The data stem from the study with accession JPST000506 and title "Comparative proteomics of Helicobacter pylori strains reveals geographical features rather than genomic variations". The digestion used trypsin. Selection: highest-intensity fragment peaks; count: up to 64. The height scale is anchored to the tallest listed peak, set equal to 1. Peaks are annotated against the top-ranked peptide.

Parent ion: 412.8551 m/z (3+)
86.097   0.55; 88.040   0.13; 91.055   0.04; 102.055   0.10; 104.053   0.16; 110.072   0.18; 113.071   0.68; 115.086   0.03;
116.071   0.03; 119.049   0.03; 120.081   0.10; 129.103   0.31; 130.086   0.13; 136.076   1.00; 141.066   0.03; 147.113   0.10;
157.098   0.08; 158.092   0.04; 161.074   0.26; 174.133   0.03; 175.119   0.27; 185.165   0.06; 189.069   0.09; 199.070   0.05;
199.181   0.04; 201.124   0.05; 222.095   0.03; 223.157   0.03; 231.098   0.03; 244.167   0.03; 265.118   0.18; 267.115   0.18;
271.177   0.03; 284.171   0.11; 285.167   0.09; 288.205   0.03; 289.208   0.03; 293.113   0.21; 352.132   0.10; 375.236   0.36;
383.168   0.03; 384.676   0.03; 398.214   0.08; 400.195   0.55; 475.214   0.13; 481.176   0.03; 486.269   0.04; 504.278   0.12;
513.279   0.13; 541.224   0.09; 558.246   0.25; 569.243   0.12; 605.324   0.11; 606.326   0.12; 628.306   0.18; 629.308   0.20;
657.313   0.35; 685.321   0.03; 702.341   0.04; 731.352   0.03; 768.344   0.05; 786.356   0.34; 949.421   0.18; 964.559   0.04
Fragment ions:
m/z 147.11: y(1) +K
m/z 284.17: y(2) +H
m/z 398.21: y(3) +N
m/z 558.25: y(4) +C(cam)
m/z 657.31: y(5) +V
m/z 786.36: y(6) +E
m/z 949.42: y(7) +Y
m/z 475.21: y(7)^2
m/z 569.24: y(9)^2 +GM
m/z 157.10: b(2) +VG
m/z 130.09: y(1)-NH3
m/z 541.22: y(4)-NH3
m/z 768.34: y(6)-H2O
m/z 384.68: y(6)-H2O^2
m/z 129.10: a(2)
m/z 352.13: internal GMY
m/z 481.18: internal GMYE
m/z 102.06: immonium E
m/z 104.05: immonium M
m/z 110.07: immonium H
m/z 136.08: immonium Y
Rank 1: VGMYEVC(cam)NHK
Match confidence: firm, 99%
Competing matches: n/a
Modifications: carbamidomethylation on C7 | Elemental formula: C52H81N15O16S2 | Monoisotopic mass: 1235.5427 Da | Precursor mass error: +0.6 ppm | Explained intensity: 42% | Bond coverage: 9 of 9 | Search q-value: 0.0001 | Observed mass: 1235.543 Da | Residues whose order the peaks leave open: none
Probable second peptide in the scan: RQDLDTESLR (3+), giving y(1) 175.12, b(2) 285.17, y(2) 288.21, y(3) 375.24, b(3) 400.20, y(4) 504.28, b(4) 513.28, y(5) 605.32, b(5) 628.31